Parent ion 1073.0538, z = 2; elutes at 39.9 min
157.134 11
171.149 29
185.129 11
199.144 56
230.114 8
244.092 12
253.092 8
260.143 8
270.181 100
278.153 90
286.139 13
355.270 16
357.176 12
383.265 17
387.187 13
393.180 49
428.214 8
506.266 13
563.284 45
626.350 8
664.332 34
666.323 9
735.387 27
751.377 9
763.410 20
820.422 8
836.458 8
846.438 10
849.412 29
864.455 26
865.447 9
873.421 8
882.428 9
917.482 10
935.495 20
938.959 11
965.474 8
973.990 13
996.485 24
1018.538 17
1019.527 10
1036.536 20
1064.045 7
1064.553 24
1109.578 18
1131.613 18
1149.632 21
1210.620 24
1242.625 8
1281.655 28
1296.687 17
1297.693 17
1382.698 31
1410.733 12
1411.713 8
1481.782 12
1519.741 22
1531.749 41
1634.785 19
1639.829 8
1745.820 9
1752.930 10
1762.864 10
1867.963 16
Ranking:
  VVAIQDHTATLFNATGIDMK, 99%
Formula: C94H153N25O30S
Mass error: -0.3 ppm
Explained intensity: 90%
Bond coverage: 17 of 19
Precursor neutral mass: 2144.093 Da
What each peak is: b3 at 270.181, y2 at 278.153, b2 at 199.144, y3 at 393.180, y5 at 563.284, y6 at 664.332, y13 at 1382.698, a2 at 171.149, y8 at 849.412, y12 at 1281.655, b8 at 864.455, y9 at 996.485, p-NH3++ at 1064.553, y11 at 1210.620, y14 at 1519.741, b11 at 1149.632, b7 at 763.410, b10 at 1036.536, b9 at 935.495, y15 at 1634.785, b11-H2O at 1131.613, y10 at 1109.578, b12 13C at 1297.693, b12 at 1296.687, b10-H2O at 1018.538, b4 at 383.265, a4 at 355.270, b18 at 1867.963, internal GID at 286.139, internal TGID at 387.187, y18++ at 973.990, y4 at 506.266, internal QD at 244.092, internal IQD at 357.176, b13 at 1410.733, b14 at 1481.782, internal AI-CO at 157.134, internal AI at 185.129, b8-H2O at 846.438, b10-NH3 at 1019.527, b17 at 1752.930, y16 at 1762.864, b9-H2O at 917.482, y14-H2O++ at 751.377, y16-NH3 at 1745.820, a8 at 836.458, y18-NH3++ at 965.474, internal DH at 253.092, b16 at 1639.829, y16-NH3++ at 873.421, b16++ at 820.422, b6 at 626.350, internal ATG at 230.114, y2-H2O at 260.143, internal AIQD at 428.214, p-H2O++ at 1064.045

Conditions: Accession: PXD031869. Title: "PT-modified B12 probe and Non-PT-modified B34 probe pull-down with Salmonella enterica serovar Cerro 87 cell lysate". Organism(s): Salmonella enterica subsp. enterica serovar Cerro. Pull-down of proteins from Salmonella enterica serovar Cerro 87 lysate using biotinylated DNA probes with or without phosphorothioate (PT) modification. The design compares proteins bound to the PT-modified probe (B12) with those bound to the non-PT probe (B34), which has the same sequence. Streptavidin bead pull-down with biotinylated DNA probes, SDS-PAGE, in-gel trypsin digestion, Strata X desalting, nano-LC C18 (44 min gradient), Q Exactive HCD MS/MS, Mascot search. Sample conditions: strain: Cerro 87; material: cell lysate pull-down; medium: LB; treatment: PT-modified DNA probe B12 pull-down. enzyme=trypsin. Source instrument: Q Exactive.